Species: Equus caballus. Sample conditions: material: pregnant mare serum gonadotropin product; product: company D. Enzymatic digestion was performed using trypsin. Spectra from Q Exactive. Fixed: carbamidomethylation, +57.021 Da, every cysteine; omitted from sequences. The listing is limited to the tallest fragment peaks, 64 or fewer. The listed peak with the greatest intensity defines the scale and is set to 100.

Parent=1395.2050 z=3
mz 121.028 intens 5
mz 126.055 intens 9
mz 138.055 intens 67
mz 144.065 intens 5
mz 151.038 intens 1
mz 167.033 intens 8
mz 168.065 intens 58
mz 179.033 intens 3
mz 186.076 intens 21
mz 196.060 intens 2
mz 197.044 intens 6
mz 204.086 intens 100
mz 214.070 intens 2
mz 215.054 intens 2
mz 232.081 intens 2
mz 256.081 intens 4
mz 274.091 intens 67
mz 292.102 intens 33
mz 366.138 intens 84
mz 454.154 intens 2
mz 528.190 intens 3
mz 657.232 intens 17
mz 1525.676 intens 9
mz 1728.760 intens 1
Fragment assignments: no ion series assigned
Peptide: no reliable match
Precursor neutral mass: 4182.593 Da